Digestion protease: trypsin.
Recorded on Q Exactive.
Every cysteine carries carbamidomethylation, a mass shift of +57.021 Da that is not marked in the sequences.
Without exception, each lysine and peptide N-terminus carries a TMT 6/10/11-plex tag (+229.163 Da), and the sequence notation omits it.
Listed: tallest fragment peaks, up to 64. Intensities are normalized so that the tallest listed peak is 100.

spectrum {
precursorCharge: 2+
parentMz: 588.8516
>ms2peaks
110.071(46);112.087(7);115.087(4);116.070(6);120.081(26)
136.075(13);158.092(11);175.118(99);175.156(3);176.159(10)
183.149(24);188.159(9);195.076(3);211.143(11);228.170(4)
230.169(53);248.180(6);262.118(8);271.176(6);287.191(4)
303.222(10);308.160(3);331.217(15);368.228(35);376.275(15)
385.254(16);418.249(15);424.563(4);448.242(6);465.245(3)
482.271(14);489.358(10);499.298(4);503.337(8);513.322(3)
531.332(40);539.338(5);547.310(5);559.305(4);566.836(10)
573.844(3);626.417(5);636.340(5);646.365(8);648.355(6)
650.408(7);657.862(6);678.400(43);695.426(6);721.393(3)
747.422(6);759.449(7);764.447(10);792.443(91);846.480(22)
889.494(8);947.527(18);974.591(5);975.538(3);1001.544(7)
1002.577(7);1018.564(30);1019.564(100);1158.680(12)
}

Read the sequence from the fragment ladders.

The precursor m/z of 588.8516 at charge 2+ translates to a neutral mass of 1175.689 Da.

From the C-terminus, the y series, with water plus one proton (19.018) as its origin:
y1 175.118: +156.100 = R
y3 385.254: +210.136 = a gap, perhaps L/I + P
y4 499.298: +114.044 = N
y5 646.365: +147.067 = F
y6 759.449: +113.084 = L/I
y7 846.480: +87.031 = S
Between the last y ion and the whole peptide (MH+): 330.22 = T with the terminal +229.16

From the N-terminus, the b series, with one proton (1.007) as its origin:
b1 331.217: +330.210 = T with the terminal +229.16
b2 418.249: +87.032 = S
b3 531.332: +113.083 = L/I
b4 678.400: +147.068 = F
b5 792.443: +114.043 = N
b6 889.494: +97.051 = P
b7 1002.577: +113.083 = L/I
Mass difference, last b ion to MH+ minus H2O: 156.11 = R

So the match is TSLFNPIR, and its mass works out to 1175.687 Da. These steps cannot tell L from I.

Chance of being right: 99%
Annotated peaks:
y1: 175.118
b5: 792.443
cleaved tag: 230.169
b4: 678.400
b3: 531.332
y3-NH3: 368.228
F immonium: 120.081
internal PI-CO: 183.149
y7: 846.480
y3: 385.254
b1: 331.217
b2: 418.249
y4-NH3: 482.271
internal PI: 211.143
y1-NH3: 158.092
a1: 303.222
a5: 764.447
internal FN: 262.118
y5: 646.365
b6: 889.494
a3: 503.337
b7: 1002.577
a4: 650.408
R-NH3 immonium: 112.087
y6: 759.449
y2-NH3: 271.176
y4: 499.298
b3-H2O: 513.322